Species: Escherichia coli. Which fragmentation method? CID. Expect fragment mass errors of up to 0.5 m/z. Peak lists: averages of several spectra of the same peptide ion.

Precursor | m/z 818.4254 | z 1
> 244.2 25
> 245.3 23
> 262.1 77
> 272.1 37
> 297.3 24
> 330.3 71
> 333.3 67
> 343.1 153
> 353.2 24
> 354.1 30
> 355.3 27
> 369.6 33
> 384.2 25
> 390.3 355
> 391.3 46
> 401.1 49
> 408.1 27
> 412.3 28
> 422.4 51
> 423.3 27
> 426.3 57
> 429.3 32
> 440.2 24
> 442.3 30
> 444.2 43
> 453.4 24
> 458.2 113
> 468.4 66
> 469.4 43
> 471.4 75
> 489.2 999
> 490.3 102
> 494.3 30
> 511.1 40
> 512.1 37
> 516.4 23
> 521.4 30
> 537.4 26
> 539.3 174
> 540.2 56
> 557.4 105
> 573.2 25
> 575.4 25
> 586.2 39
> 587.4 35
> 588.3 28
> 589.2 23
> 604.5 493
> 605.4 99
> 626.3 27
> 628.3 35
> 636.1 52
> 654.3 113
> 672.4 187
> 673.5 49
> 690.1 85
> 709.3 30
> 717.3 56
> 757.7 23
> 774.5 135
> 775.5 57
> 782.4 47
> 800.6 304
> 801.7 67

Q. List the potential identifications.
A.
- TLDVGADK: confident, 99%

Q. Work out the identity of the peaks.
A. 390.3 y4, 489.2 y5, 604.5 y6, 557.4 b6, 672.4 b7, 539.3 b6-18, 654.3 b7-18, 800.6 prec-18, 391.3 y4 M+1, 490.3 y5 M+1, 540.2 b6-18 M+1, 605.4 y6 M+1, 673.5 b7 M+1

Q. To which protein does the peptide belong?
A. Phosphoenolpyruvate-dependent phosphotransferase system (ptsP, P37177), residues 499 to 506.

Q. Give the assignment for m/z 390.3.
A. m/z 390.3, ion y4, the last 4 residues (GADK), charge 1+.